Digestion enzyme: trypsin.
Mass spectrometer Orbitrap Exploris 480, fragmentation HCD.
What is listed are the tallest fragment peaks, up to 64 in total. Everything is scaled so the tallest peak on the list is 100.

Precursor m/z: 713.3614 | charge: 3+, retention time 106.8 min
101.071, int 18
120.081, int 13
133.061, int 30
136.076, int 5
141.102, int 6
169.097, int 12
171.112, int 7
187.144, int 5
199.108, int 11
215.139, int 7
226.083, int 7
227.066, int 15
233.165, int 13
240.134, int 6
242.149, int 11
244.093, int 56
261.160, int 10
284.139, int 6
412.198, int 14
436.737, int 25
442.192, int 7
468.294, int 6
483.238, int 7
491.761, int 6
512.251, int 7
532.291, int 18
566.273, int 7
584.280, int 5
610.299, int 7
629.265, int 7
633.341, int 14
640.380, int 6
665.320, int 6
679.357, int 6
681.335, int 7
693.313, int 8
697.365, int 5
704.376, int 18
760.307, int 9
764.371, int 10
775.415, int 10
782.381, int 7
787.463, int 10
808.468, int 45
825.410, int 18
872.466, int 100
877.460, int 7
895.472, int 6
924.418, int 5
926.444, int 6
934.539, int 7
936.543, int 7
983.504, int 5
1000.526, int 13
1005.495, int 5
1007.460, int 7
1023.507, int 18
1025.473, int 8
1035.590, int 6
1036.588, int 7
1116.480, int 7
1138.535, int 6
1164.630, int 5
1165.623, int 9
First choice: DQPTPWQATLQPAATPIM[+15.9949]R
Conf.: firm, 99%
Also possible: none
Modifications: oxidation on M18; Elemental formula: C94H148N26O29S; Error: -0.1 ppm; Backbone bonds with an ion: 10 of 18; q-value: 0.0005; Neutral mass: 2137.062 Da; Specificity: one end was not made by the enzyme; Stretches of unproven order: D1-Q2, P3-T4, P5-A8, P16-R19
Marked peaks:
101.071, int 18 = immonium Q
120.081, int 13 = n/a
133.061, int 30 = n/a
136.076, int 5 = n/a
141.102, int 6 = int(PA-CO)
169.097, int 12 = int(PA)
171.112, int 7 = int(PT-CO)
187.144, int 5 = int(TL-CO)
199.108, int 11 = int(PT)
215.139, int 7 = int(TL)
226.083, int 7 = b2-H2O
227.066, int 15 = b2-NH3
233.165, int 13 = n/a
240.134, int 6 = int(PAA)
242.149, int 11 = int(LQ)
244.093, int 56 = b2
261.160, int 10 = n/a
284.139, int 6 = int(PW)
412.198, int 14 = int(PWQ)
436.737, int 25 = y8++
442.192, int 7 = b4
468.294, int 6 = y4-CH4SO
483.238, int 7 = int(PWQA)
491.761, int 6 = y9-H2O++
512.251, int 7 = n/a
532.291, int 18 = y4
566.273, int 7 = n/a
584.280, int 5 = int(PWQAT)
610.299, int 7 = int(PTPWQ)
629.265, int 7 = n/a
633.341, int 14 = y5
640.380, int 6 = y6-CH4SO
665.320, int 6 = n/a
679.357, int 6 = n/a
681.335, int 7 = int(PTPWQA)
693.313, int 8 = n/a
697.365, int 5 = int(PWQATL)
704.376, int 18 = y6
760.307, int 9 = n/a
764.371, int 10 = n/a
775.415, int 10 = y7
782.381, int 7 = n/a
787.463, int 10 = n/a
808.468, int 45 = y8-CH4SO
825.410, int 18 = n/a
872.466, int 100 = y8
877.460, int 7 = n/a
895.472, int 6 = n/a
924.418, int 5 = b8
926.444, int 6 = n/a
934.539, int 7 = n/a
936.543, int 7 = n/a
983.504, int 5 = y9-NH3
1000.526, int 13 = y9
1005.495, int 5 = n/a
1007.460, int 7 = b9-H2O
1023.507, int 18 = n/a
1025.473, int 8 = b9
1035.590, int 6 = n/a
1036.588, int 7 = n/a
1116.480, int 7 = n/a
1138.535, int 6 = n/a
1164.630, int 5 = n/a
1165.623, int 9 = n/a